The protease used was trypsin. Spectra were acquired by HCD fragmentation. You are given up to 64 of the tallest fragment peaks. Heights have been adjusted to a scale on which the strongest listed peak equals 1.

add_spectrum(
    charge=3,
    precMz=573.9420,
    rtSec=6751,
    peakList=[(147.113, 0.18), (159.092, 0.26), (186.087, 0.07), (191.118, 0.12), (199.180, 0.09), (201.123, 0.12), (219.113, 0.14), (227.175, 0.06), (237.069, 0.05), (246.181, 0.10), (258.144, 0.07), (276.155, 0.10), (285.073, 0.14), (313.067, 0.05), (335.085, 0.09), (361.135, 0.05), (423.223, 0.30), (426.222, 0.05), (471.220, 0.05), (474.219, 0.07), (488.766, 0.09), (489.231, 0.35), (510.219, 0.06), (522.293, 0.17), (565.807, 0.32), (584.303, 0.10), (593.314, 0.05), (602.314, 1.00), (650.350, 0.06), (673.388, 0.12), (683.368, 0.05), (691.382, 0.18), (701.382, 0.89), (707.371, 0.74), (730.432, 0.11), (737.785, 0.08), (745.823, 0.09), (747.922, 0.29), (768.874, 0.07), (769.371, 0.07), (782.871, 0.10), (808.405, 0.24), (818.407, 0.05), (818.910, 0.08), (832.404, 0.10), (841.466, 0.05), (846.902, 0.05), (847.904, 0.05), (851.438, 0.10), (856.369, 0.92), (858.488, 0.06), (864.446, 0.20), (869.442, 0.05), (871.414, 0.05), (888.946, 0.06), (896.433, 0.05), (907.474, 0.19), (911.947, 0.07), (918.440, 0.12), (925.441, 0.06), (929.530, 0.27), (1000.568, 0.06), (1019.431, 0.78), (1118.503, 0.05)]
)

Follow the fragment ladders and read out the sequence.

The uncharged mass of the precursor at m/z 573.9420 (3+) is 1718.804 Da.

y-ion series, C-terminus onward, starting at 19.018 (water plus a proton):
y1 147.113: +128.095 = K
y2 276.155: +129.042 = E
y3 423.223: +147.068 = F
y4 522.293: +99.070 = V
y5 650.350: +128.057 = Q
y6 707.371: +57.021 = G
y7 856.369: +148.998 = C(+45.99)
y8 1019.431: +163.062 = Y
y9 1118.503: +99.072 = V
Gap between the last y ion and the whole peptide (MH+): 601.31 = residues left unassigned

b ladder, read from the N-terminal end, beginning with a proton (1.007):
b ion 489.231: +488.224 = residues left unassigned
b ion 602.314: +113.083 = L/I
b ion 701.382: +99.068 = V
b ion 864.446: +163.064 = Y

Sequence with mass gaps: {488.224}LVYC(mmts)GQVFEK. L stands for leucine or isoleucine, which have the same mass.

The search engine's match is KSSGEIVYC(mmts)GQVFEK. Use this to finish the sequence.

488.224 = KSSGE (calculated 488.223)
Whole peptide: calculated 1718.801 Da, measured 1718.804.

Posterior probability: 0.99
Marked peaks:
147.11	y1
186.09	int GQ
258.14	y2-H2O
276.16	y2
285.07	int YC(mmts)-CO
313.07	int YC(mmts)
335.09	int C(mmts)GQ
361.14	int SSGE
423.22	y3
471.22	b5-H2O
489.23	b5
510.22	y8^2+
522.29	y4
584.30	b6-H2O
602.31	b6
650.35	y5
673.39	a7
683.37	b7-H2O
701.38	b7
707.37	y6
856.37	y7
864.45	b8
1019.43	y8
1118.50	y9